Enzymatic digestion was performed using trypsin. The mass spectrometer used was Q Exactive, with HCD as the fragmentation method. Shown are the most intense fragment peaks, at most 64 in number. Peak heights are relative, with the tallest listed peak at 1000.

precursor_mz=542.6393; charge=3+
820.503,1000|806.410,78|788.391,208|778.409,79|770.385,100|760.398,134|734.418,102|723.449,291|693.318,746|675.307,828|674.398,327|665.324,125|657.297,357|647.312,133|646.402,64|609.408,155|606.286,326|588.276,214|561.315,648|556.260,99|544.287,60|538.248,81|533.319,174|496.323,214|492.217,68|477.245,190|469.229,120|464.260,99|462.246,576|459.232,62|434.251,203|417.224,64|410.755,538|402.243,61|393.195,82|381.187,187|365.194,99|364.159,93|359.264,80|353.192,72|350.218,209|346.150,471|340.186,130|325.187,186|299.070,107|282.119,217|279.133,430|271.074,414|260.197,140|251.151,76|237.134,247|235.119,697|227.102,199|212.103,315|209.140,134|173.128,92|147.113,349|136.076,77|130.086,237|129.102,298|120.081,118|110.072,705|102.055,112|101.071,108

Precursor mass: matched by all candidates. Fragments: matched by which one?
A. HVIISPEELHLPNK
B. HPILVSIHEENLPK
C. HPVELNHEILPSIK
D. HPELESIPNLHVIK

Final answer: D, HPELESIPNLHVIK. Totals of matched b and y ions: 3 for A, 3 for B, 3 for C and 14 for D.

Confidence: secure
Marked peaks: 102.055 Imm-E, 110.072 Imm-H, 129.102 y1-H2O, 130.086 y1-NH3, 147.113 y1, 209.140 internal-HV-CO, 212.103 internal-PN, 227.102 internal-PE, 235.119 b2, 237.134 internal-HV, 251.151 internal-LH, 260.197 y2, 325.187 internal-IPN, 340.186 internal-PEL, 346.150 b3-H2O, 350.218 internal-LHV, 359.264 y3, 364.159 b3, 365.194 internal-NLH, 402.243 y7-NH3²⁺, 410.755 y7²⁺, 459.232 b4-H2O, 462.246 internal-PNLH, 464.260 internal-NLHV, 469.229 internal-PELE, 477.245 b4, 496.323 y4, 556.260 internal-PELES, 561.315 internal-PNLHV, 588.276 b5-H2O, 606.286 b5, 609.408 y5, 665.324 a6, 674.398 internal-PNLHVI, 675.307 b6-H2O, 693.318 b6, 723.449 y6, 778.409 a7, 788.391 b7-H2O, 806.410 b7, 820.503 y7